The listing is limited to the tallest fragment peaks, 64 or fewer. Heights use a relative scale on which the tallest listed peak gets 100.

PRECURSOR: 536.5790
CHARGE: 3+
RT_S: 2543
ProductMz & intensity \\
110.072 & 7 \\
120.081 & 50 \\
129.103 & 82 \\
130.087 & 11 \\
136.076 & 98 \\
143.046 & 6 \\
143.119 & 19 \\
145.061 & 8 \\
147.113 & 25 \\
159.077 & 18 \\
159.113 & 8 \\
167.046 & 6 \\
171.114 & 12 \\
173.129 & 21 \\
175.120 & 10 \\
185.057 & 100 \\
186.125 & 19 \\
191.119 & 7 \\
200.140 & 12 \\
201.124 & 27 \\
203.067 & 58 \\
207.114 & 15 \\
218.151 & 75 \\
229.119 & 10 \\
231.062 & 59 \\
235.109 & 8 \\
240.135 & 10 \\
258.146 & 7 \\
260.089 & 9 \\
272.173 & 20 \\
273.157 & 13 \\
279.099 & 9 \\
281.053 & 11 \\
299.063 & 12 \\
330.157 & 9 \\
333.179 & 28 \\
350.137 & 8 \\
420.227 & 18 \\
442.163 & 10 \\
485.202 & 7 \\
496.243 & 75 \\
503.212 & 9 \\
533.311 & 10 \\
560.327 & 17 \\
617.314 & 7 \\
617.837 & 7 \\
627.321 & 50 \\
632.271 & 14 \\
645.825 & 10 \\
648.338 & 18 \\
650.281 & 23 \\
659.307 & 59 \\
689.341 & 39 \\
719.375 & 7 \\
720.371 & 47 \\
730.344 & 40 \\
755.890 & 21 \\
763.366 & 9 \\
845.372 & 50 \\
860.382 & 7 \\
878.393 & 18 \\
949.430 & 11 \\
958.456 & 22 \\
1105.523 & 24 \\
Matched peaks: 147.113 (y1) | 218.151 (y2) | 333.179 (y3) | 496.243 (y4) | 659.307 (y5) | 330.157 (y5(2+)) | 730.344 (y6) | 845.372 (y7) | 958.456 (y8) | 1105.523 (y9) | 617.314 (y10(2+)) | 645.825 (y11(2+)) | 689.341 (y12(2+)) | 231.062 (b2) | 503.212 (b5) | 650.281 (b6) | 763.366 (b7) | 878.393 (b8) | 949.430 (b9) | 129.103 (y1-18) | 130.087 (y1-17) | 200.140 (y2-18) | 201.124 (y2-17) | 485.202 (b5-18) | 632.271 (b6-18) | 860.382 (b8-18) | 203.067 (a2) | 145.061 (int SG) | 186.125 (int GK) | 207.114 (int AY-28) | 229.119 (int LD) | 235.109 (int AY) | 260.089 (int DSG) | 273.157 (int SGK) | 279.099 (int YD) | 350.137 (int DAY) | 420.227 (int SGKF) | 442.163 (int YYD) | 120.081 (immonium F) | 136.076 (immonium Y)
Possible peptides:
* DDSGKFLDAYYDAK (prob. 99%)
Modified residues: none
Theoretical neutral mass: 1606.7151 Da
Share of listed intensity explained: 71%
Cleavages seen: 12 of 13
Neutral mass: 1606.715 Da
Stretches of unproven order: none

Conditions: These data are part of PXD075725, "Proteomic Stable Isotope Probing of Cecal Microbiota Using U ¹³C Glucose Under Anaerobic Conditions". Sample details: organism: mouse cecal microbiota; treatment: 100% U-13C glucose labelling; medium: deoxygenated M9 medium with 0.3 g/L sodium thioglycolate; setting: anaerobic incubation. For digestion, trypsin was used. The spectra come from Orbitrap Fusion Lumos, and fragmentation was by HCD.